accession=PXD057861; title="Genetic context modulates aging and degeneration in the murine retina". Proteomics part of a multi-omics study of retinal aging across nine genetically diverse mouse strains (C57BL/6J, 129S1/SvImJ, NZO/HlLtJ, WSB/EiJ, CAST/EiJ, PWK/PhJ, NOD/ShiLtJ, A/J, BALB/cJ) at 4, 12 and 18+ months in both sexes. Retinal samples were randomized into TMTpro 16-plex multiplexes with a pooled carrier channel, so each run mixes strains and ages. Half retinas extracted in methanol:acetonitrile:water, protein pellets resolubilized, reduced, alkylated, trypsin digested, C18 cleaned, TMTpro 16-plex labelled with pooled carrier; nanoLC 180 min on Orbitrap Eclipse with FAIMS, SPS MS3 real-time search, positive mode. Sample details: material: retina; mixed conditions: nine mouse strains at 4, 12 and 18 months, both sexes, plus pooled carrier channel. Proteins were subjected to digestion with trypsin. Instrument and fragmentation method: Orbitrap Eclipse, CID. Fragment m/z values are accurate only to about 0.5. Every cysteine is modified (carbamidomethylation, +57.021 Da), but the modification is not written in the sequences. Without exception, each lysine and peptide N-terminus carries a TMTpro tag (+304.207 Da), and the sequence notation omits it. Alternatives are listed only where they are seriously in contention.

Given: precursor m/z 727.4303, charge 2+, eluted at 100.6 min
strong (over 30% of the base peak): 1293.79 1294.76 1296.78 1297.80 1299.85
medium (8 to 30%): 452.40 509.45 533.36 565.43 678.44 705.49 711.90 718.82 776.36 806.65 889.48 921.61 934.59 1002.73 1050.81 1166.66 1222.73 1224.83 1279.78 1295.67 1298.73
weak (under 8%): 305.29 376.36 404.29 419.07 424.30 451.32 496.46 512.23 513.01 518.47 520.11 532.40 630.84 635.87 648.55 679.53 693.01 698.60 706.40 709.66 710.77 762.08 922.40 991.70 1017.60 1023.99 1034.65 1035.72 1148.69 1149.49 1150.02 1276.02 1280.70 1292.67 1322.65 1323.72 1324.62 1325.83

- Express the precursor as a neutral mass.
  Subtract 1.00728 from the m/z and multiply the result by 2: 1452.846 Da.

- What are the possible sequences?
  1) FLLQQTMLR	99%

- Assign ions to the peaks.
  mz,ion
424.30,a1
452.40,b1
565.43,b2
678.44,b3
679.53,b3 13C
776.36,y6
806.65,b4
889.48,y7
934.59,b5
1002.73,y8
1017.60,b6-H2O
1035.72,b6
1148.69,b7-H2O
1166.66,b7
1279.78,b8
1280.70,b8 13C